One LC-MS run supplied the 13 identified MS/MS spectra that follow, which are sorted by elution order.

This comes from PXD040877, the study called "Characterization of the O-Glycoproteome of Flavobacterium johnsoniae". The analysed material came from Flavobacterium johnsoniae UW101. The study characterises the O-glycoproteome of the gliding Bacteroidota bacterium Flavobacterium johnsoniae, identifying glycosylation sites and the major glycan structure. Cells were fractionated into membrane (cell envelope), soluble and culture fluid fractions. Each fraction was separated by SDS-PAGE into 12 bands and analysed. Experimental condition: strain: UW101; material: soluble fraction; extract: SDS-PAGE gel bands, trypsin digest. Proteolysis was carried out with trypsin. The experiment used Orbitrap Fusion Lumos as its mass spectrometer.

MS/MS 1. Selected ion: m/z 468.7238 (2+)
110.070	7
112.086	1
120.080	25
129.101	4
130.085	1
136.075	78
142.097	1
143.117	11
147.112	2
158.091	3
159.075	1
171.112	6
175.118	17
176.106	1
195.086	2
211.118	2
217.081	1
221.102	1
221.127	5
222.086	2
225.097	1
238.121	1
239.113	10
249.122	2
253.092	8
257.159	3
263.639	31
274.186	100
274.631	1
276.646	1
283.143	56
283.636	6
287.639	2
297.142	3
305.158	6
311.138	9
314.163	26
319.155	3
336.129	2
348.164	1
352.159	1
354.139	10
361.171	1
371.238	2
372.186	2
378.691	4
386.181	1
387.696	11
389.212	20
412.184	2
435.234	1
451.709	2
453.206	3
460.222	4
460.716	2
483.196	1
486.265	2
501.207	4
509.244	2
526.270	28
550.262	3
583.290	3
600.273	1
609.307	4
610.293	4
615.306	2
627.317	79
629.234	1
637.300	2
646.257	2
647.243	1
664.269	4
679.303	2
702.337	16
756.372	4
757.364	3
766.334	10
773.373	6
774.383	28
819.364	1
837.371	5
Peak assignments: 112.086 is imm. R-NH3, 143.117 is a2, 158.091 is y1-NH3, 171.112 is b2, 175.118 is y1, 371.238 is y3-CH4SO, 435.234 is y3, 486.265 is y4-CH4SO, 550.262 is y4, 615.306 is y5-CH4SO, 679.303 is y5, 702.337 is y6-CH4SO, 766.334 is y6, 773.373 is y7-CH4SO, 819.364 is y7-H2O, 837.371 is y7
Putative IDs:
1. VASEDM(+15.99)LR - 90%
Mass error: -5.5 ppm; Bond coverage: 6 of 7
Likely also present: YFTHDVR/2 at m/z 469.23, with 274.186 is y2, 311.138 is b2, 389.212 is y3, 412.184 is b3, 526.270 is y4, 627.317 is y5, 664.269 is b5, 774.383 is y6

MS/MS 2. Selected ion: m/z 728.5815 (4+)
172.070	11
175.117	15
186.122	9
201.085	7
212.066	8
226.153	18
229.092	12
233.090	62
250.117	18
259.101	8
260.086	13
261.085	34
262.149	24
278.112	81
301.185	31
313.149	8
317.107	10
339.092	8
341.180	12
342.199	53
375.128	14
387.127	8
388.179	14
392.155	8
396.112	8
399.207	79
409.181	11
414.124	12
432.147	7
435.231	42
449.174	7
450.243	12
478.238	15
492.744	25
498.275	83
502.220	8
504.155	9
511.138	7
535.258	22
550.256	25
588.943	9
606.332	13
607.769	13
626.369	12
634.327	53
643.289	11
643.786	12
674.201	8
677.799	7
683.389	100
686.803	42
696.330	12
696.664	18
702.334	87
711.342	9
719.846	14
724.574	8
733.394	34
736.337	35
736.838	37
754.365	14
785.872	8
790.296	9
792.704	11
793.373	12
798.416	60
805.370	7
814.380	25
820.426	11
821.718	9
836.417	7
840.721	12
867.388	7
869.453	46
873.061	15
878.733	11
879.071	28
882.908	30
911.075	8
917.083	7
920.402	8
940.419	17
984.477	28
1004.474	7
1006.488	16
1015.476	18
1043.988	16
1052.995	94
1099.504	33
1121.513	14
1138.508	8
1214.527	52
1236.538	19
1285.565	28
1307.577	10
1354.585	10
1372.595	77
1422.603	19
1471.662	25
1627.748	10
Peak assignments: 172.070 is int NG, 175.117 is y1, 186.122 is int GK, 226.153 is int PK, 229.092 is int NN, 250.117 is a2, 259.101 is int NGS, 260.086 is int GSD, 261.085 is b2-NH3, 262.149 is y2, 278.112 is b2, 317.107 is int GSDG, 341.180 is int PKD, 342.199 is y6++, 375.128 is b3-NH3, 392.155 is b3, 399.207 is y3, 409.181 is int DHGV, 432.147 is b4-NH3, 435.231 is y8++, 449.174 is b4, 478.238 is int PKDH, 492.744 is y9++, 498.275 is y4, 535.258 is int PKDHG, 550.256 is y10++, 588.943 is y17+++, 607.769 is y11++, 626.369 is y5, 634.327 is int PKDHGV, 643.289 is y12++, 643.786 is y12++ iso1, 677.799 is y13-H2O++, 683.389 is y6, 686.803 is y13++, 702.334 is y20+++, 736.337 is y14++, 736.838 is y14++ iso1, 754.365 is y22+++, 785.872 is y15++, 790.296 is b8-NH3, 792.704 is y23+++, 798.416 is y7, 814.380 is y16++, 821.718 is y24+++, 840.721 is y25+++, 869.453 is y8, 878.733 is y26+++, 879.071 is y26+++ iso1, 882.908 is y17++, 940.419 is y18++, 984.477 is y9, 1004.474 is y19++, 1043.988 is y20-H2O++, 1052.995 is y20++, 1099.504 is y10, 1214.527 is y11, 1285.565 is y12, 1354.585 is y13-H2O, 1372.595 is y13, 1471.662 is y14, 1627.748 is y16
Putative IDs:
1. YNNGSDGVPKDHGVVSADDDADGKVHSR - 99%
Mass error: -5.5 ppm; Bond coverage: 25 of 27

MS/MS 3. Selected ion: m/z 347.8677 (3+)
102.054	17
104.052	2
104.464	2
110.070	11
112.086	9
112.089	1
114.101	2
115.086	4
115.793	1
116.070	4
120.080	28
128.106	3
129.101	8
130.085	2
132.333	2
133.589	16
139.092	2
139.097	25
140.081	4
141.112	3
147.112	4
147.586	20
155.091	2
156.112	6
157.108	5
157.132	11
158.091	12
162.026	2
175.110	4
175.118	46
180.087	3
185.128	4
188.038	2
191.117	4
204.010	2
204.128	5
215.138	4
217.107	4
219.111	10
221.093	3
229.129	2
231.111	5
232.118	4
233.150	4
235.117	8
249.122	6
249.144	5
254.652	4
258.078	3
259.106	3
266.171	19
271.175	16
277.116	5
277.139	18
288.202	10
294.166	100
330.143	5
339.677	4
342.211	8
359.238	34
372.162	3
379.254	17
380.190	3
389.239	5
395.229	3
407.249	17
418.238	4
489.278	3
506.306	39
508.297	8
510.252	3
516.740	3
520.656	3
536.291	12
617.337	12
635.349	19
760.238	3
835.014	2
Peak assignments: 102.054 is imm. E, 110.070 is imm. H, 112.086 is imm. R-NH3, 120.080 is imm. F, 147.586 is b2++, 157.108 is y1-H2O, 157.132 is int AI-CO, 158.091 is y1-NH3, 175.118 is y1, 185.128 is int AI, 191.117 is int FA-CO, 204.128 is b3++, 219.111 is int FA, 249.122 is int EF-CO, 259.106 is int EF-H2O, 266.171 is a2, 271.175 is y2-NH3, 277.116 is int EF, 277.139 is b2-NH3, 288.202 is y2, 294.166 is b2, 342.211 is y3-NH3, 359.238 is y3, 379.254 is a3, 380.190 is int HIE, 389.239 is b3-H2O, 407.249 is b3, 489.278 is y4-NH3, 506.306 is y4, 508.297 is a4, 536.291 is b4, 617.337 is y5-H2O, 635.349 is y5
Putative IDs:
1. RHIEFAIR - 99%
Mass error: -6.4 ppm; Bond coverage: 6 of 7

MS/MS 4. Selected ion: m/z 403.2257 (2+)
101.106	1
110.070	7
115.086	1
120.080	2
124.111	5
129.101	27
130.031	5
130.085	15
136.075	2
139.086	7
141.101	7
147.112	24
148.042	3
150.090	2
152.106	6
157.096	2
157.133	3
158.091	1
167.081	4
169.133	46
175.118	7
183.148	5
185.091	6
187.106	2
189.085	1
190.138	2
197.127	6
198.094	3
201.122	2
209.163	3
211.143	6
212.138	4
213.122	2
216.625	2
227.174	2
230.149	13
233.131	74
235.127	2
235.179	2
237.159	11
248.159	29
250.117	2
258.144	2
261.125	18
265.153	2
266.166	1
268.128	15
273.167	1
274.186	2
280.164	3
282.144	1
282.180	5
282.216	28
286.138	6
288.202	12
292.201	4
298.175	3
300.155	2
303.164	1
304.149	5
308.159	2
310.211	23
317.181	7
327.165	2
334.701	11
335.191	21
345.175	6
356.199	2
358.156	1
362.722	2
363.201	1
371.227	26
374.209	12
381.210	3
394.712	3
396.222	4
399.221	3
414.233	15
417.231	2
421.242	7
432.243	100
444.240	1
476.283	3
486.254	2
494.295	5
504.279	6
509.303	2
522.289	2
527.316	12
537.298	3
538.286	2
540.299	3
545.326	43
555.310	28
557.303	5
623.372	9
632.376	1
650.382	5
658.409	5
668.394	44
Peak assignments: 101.106 is imm. K, 129.101 is y1-H2O, 130.085 is y1-NH3, 147.112 is y1, 157.096 is int PS-CO, 167.081 is int PS-H2O, 183.148 is int LP-CO, 185.091 is int PS, 189.085 is int ST, 197.127 is b2-CH4SO, 211.143 is int LP, 216.625 is y4++, 227.174 is int IL, 230.149 is y2-H2O, 233.131 is a2, 248.159 is y2, 261.125 is b2, 268.128 is int PST-H2O, 273.167 is y5++, 280.164 is int LPS-H2O, 286.138 is int PST, 298.175 is int LPS, 310.211 is b3-CH4SO, 317.181 is y3-H2O, 335.191 is y3, 356.199 is b3-H2O, 371.227 is parent-CH4SO++, 374.209 is b3, 394.712 is parent-NH3++, 399.221 is int LPST, 414.233 is y4-H2O, 432.243 is y4, 494.295 is b5-CH4SO, 527.316 is y5-H2O, 545.326 is y5, 658.409 is y6
Putative IDs:
1. M(+15.99)ILPSTK - 99%
Mass error: -5.8 ppm; Bond coverage: 6 of 6

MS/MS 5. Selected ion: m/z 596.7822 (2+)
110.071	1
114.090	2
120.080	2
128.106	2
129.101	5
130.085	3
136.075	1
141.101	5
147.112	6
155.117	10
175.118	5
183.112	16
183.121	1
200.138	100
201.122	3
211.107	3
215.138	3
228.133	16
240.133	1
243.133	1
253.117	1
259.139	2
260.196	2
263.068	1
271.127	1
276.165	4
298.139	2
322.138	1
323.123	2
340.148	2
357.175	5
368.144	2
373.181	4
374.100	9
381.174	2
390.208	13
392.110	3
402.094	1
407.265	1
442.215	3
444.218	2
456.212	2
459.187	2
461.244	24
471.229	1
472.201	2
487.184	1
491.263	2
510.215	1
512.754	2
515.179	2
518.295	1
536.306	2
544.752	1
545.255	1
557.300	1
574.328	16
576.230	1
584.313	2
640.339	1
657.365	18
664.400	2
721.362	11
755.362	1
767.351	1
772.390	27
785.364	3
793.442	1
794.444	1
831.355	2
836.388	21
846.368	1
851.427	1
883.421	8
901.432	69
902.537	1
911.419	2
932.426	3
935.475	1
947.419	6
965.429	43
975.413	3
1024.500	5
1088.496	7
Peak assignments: 175.118 is y1, 200.138 is a2, 211.107 is b2-NH3, 215.138 is int IE-CO, 228.133 is b2, 243.133 is int IE, 259.139 is y2-NH3, 263.068 is int DM(+15.99), 276.165 is y2, 340.148 is b3-NH3, 357.175 is b3, 373.181 is y3-NH3, 374.100 is int EDM(+15.99)-H2O, 390.208 is y3, 392.110 is int EDM(+15.99), 444.218 is y4-NH3, 461.244 is y4, 472.201 is b4, 557.300 is y5-NH3, 574.328 is y5, 657.365 is y6-CH4SO, 721.362 is y6, 772.390 is y7-CH4SO, 836.388 is y7, 901.432 is y8-CH4SO, 947.419 is y8-H2O, 965.429 is y8
Putative IDs:
1. NIEDM(+15.99)LANTR - 99%
Mass error: -4.6 ppm; Bond coverage: 8 of 9

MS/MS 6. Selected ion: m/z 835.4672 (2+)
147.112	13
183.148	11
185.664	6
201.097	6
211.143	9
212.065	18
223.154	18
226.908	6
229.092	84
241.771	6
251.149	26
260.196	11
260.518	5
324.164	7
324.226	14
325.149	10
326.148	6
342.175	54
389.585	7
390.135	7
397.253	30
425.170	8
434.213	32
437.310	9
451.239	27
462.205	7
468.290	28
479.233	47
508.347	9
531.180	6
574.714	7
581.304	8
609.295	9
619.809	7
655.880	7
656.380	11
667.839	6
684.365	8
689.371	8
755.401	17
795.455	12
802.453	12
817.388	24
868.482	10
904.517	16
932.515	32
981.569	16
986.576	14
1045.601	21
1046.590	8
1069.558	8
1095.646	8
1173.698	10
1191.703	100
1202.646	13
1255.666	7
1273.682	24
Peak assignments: 147.112 is y1, 183.148 is int PI-CO, 201.097 is a2, 211.143 is int PI, 212.065 is b2-NH3, 223.154 is int LH-CO, 229.092 is b2, 251.149 is int LH, 260.196 is y2, 324.164 is b3-H2O, 324.226 is int PII, 325.149 is b3-NH3, 342.175 is b3, 397.253 is y3, 437.310 is int PIIL, 451.239 is a4, 462.205 is b4-NH3, 468.290 is y4, 479.233 is b4, 508.347 is int PIILA, 655.880 is y12-H2O++, 656.380 is y12-H2O++ iso1, 684.365 is y6, 689.371 is b6, 755.401 is y7, 802.453 is b7, 868.482 is y8, 981.569 is y9, 986.576 is b9, 1173.698 is y11-H2O, 1191.703 is y11, 1202.646 is b11, 1255.666 is b12-H2O, 1273.682 is b12
Putative IDs:
1. NNLHPIILASEAHLK - 99%
Mass error: -6.8 ppm; Bond coverage: 11 of 14

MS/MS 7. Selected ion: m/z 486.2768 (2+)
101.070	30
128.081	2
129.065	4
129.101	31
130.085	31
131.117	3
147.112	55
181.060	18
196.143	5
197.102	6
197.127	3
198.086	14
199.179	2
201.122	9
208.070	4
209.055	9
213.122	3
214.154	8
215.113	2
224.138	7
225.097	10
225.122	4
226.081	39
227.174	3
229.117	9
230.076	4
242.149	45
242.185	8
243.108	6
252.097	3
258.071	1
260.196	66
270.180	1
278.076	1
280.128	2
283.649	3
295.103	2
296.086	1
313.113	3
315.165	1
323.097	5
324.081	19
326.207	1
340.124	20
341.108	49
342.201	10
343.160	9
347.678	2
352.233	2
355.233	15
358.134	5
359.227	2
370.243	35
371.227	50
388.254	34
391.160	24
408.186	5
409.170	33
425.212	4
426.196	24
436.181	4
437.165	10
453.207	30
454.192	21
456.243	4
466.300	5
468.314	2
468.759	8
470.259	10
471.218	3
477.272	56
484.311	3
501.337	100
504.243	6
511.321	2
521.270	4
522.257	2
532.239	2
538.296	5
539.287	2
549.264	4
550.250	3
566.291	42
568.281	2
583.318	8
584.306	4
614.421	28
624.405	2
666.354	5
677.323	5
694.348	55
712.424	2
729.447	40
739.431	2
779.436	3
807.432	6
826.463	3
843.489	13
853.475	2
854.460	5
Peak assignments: 101.070 is a1, 129.101 is y1-H2O, 130.085 is y1-NH3, 147.112 is y1, 199.179 is int LL-CO, 201.122 is int DL-CO, 214.154 is int LQ-CO, 215.113 is a2, 225.097 is b2-H2O, 226.081 is b2-NH3, 227.174 is int LL, 229.117 is int DL, 230.076 is int ND, 242.149 is int LQ, 242.185 is y2-H2O, 243.108 is b2, 260.196 is y2, 340.124 is b3-H2O, 341.108 is b3-NH3, 342.201 is int DLL, 343.160 is int NDL, 355.233 is int LLQ, 358.134 is b3, 370.243 is y3-H2O, 371.227 is y3-NH3, 388.254 is y3, 453.207 is b4-H2O, 454.192 is b4-NH3, 456.243 is int NDLL, 468.314 is int LLQI, 470.259 is int DLLQ, 471.218 is b4, 477.272 is parent-H2O++, 484.311 is y4-NH3, 501.337 is y4, 566.291 is b5-H2O, 584.306 is b5, 614.421 is y5, 694.348 is b6-H2O, 712.424 is y6-NH3, 729.447 is y6, 807.432 is b7-H2O, 826.463 is y7-NH3, 843.489 is y7
Putative IDs:
1. QNDLLQIK - 99%
Mass error: -5.9 ppm; Bond coverage: 7 of 7

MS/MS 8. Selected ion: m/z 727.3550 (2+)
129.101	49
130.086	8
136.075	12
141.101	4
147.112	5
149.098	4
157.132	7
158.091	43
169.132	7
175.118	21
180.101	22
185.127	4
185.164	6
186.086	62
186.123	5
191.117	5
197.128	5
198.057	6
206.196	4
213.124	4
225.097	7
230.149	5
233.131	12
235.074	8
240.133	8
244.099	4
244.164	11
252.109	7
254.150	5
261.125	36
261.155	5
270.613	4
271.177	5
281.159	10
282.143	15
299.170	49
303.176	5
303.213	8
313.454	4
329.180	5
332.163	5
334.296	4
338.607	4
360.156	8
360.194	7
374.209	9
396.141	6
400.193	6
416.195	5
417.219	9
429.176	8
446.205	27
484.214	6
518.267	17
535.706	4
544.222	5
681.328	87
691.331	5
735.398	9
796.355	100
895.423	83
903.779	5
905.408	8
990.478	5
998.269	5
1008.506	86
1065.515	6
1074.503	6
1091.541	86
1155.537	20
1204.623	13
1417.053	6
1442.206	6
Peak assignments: 136.075 is imm. Y, 157.132 is int AI-CO, 158.091 is a2, 175.118 is y1, 185.127 is int AI, 186.086 is b2, 233.131 is int IM(+15.99)-CO, 261.125 is int IM(+15.99), 271.177 is a3, 281.159 is b3-H2O, 282.143 is b3-NH3, 299.170 is b3, 303.176 is y2, 332.163 is int AIM(+15.99), 360.194 is int M(+15.99)LV, 374.209 is int IM(+15.99)L, 400.193 is y3-NH3, 417.219 is y3, 429.176 is b4-NH3, 446.205 is b4, 518.267 is y4, 681.328 is y5, 796.355 is y6, 895.423 is y7, 1008.506 is y8, 1091.541 is y9-CH4SO, 1155.537 is y9, 1204.623 is y10-CH4SO
Putative IDs:
1. NAIM(+15.99)LVDYTNQR - 99%
Mass error: -5.3 ppm; Bond coverage: 10 of 11

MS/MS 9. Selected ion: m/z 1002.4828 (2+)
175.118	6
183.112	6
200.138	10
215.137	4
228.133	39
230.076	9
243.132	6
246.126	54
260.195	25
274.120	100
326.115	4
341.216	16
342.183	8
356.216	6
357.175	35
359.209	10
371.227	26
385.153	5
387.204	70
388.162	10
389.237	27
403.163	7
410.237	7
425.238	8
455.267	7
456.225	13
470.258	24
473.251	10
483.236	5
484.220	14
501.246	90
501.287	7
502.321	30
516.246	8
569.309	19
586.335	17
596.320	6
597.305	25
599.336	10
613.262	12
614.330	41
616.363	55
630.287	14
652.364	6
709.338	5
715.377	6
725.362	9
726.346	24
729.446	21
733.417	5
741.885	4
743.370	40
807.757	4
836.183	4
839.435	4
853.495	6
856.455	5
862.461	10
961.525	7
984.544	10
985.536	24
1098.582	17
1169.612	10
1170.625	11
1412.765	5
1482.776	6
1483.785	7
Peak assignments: 175.118 is y1, 230.076 is b2, 733.417 is y6, 741.885 is y13++, 862.461 is y7, 961.525 is y8, 1098.582 is y9, 1169.612 is y10, 1170.625 is y10 iso1, 1482.776 is y13, 1483.785 is y13 iso1
Putative IDs:
1. DNYEAELAHVETELSKR - 90%
Mass error: -4.3 ppm; Bond coverage: 8 of 16

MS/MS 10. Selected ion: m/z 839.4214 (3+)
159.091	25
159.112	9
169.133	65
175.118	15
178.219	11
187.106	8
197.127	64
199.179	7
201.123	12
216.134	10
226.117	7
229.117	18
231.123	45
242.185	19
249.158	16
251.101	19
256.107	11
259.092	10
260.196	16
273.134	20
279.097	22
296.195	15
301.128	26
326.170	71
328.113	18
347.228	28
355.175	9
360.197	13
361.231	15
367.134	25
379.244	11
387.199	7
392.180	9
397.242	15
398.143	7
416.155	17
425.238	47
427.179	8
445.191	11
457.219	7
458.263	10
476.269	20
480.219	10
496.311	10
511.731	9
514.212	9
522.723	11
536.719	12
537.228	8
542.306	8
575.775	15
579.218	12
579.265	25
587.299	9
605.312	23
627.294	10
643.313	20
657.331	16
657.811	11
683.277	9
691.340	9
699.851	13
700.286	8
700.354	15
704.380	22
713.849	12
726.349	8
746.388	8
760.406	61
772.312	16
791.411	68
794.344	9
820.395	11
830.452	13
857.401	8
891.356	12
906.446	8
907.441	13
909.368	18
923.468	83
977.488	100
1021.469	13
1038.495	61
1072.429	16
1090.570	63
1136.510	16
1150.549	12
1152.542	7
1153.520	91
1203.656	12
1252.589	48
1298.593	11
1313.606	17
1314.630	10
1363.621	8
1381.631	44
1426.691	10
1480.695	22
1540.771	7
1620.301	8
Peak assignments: 159.091 is imm. W, 242.185 is b2, 260.196 is y2, 347.228 is y3, 361.231 is b3-H2O, 379.244 is b3, 387.199 is y7-H2O++, 392.180 is int DYI, 416.155 is int HYD, 445.191 is int SVEE, 458.263 is y4-H2O, 476.269 is y4, 542.306 is b4, 575.775 is b9++, 579.218 is int HYDY, 587.299 is y5-H2O, 605.312 is y5, 657.331 is b5, 704.380 is y6, 713.849 is b11++, 791.411 is y7, 820.395 is b6, 977.488 is y8, 1090.570 is y9, 1150.549 is b9, 1203.656 is y10, 1313.606 is b10, 1426.691 is b11
Putative IDs:
1. IKHYDYSKDYIIWSVEESLK - 99%
Mass error: -8.4 ppm; Bond coverage: 15 of 19

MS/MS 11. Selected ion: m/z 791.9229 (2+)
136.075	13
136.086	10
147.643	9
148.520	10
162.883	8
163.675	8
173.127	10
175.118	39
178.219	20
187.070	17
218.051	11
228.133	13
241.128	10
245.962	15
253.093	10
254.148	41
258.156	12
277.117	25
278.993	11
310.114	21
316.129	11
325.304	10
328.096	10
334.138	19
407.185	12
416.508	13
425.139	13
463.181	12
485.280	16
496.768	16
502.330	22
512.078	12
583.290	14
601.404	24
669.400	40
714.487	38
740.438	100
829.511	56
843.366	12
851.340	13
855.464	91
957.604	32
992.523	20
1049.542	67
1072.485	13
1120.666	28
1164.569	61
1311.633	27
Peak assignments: 136.075 is imm. Y, 175.118 is y1, 187.070 is b2, 258.156 is y2-H2O, 316.129 is b3-H2O, 334.138 is b3, 463.181 is b4, 502.330 is y4, 601.404 is y5, 714.487 is y6, 829.511 is y7, 957.604 is y8, 1120.666 is y9
Putative IDs:
1. EGFEYKDIVILTR - 99%
Mass error: -5.7 ppm; Bond coverage: 9 of 12

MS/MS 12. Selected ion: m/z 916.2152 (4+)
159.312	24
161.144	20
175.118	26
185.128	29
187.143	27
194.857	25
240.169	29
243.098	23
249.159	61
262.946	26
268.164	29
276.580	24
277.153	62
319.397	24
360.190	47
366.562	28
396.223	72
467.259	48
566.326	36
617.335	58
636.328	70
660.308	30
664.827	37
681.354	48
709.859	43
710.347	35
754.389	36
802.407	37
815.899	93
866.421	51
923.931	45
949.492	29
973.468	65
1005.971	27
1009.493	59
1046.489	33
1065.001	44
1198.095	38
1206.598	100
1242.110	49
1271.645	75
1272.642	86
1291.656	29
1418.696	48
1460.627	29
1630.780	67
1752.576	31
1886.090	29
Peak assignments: 175.118 is y1, 249.159 is a2, 268.164 is int VAP, 277.153 is b2, 360.190 is b3-H2O, 396.223 is int PGLQ, 467.259 is int PGLQA, 566.326 is int PGLQAV, 617.335 is y7, 636.328 is y12++, 709.859 is y13++, 754.389 is y8, 802.407 is b9-H2O, 815.899 is y15++, 866.421 is y16++, 923.931 is y17++, 973.468 is y18++, 1046.489 is y10, 1198.095 is y23-NH3++, 1206.598 is y23++, 1242.110 is y24++, 1271.645 is y12, 1272.642 is y12 iso1, 1291.656 is y25++, 1418.696 is y13, 1630.780 is y15
Putative IDs:
1. YITIGGAGSLFVAPGLQAVDTPDFPKEYHAGATAAR - 90%
Mass error: -7.1 ppm; Bond coverage: 14 of 35

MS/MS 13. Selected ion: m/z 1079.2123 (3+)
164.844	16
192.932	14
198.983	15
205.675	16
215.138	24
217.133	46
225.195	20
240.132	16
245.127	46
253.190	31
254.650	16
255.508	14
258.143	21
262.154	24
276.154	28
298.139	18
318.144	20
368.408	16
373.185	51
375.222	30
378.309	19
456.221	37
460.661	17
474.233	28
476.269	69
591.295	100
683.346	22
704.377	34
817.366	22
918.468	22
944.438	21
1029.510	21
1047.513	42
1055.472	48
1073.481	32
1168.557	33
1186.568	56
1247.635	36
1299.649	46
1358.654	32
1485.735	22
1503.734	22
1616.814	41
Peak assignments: 215.138 is a2, 217.133 is int PF-CO, 245.127 is int PF, 258.143 is y2-H2O, 276.154 is y2, 373.185 is int PFQ, 375.222 is y3, 474.233 is int PFQT, 476.269 is y4, 591.295 is y5, 704.377 is y6, 918.468 is y8, 1029.510 is y9-H2O, 1047.513 is y9, 1055.472 is b10-H2O, 1073.481 is b10, 1168.557 is b11-H2O, 1186.568 is b11, 1247.635 is y11, 1299.649 is b12, 1358.654 is y12-NH3, 1485.735 is b14-H2O, 1503.734 is b14, 1616.814 is b15
Putative IDs:
1. EIGYTSIGHDIIFGLPFQTVEDVIDTVEK - 90%
Mass error: -5.7 ppm; Bond coverage: 13 of 28